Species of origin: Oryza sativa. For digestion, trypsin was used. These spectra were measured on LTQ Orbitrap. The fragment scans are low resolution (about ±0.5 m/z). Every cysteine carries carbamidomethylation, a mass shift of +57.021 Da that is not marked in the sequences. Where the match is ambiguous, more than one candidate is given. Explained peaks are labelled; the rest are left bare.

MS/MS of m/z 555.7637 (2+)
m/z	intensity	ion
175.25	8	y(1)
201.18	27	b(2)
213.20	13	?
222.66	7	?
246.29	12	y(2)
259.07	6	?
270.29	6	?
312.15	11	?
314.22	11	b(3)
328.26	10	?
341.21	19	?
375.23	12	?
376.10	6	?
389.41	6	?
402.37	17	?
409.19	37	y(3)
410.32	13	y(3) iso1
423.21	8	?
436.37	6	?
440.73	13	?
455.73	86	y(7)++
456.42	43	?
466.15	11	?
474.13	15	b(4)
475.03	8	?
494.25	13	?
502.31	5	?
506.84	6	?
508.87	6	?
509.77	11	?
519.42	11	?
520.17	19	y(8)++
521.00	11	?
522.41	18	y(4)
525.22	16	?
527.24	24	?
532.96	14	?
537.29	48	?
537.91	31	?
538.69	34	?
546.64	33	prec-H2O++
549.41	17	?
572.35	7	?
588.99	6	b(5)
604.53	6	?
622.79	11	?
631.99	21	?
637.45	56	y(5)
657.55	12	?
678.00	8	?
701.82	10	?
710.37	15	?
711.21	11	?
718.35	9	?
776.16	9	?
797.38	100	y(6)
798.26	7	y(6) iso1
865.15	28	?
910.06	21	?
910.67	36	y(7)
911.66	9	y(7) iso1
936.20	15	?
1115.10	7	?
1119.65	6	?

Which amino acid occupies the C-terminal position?
That is arginine (R).

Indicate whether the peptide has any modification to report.
The answer is no.

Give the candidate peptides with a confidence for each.
AELCDLYAR - 99%

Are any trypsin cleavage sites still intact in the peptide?
None present.

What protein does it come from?
Chloroplast inner envelope protein, putative, expressed (LOC_Os10g35010, Q7XD45), residues 187 to 195; the same sequence is also encoded elsewhere (other genes: 2).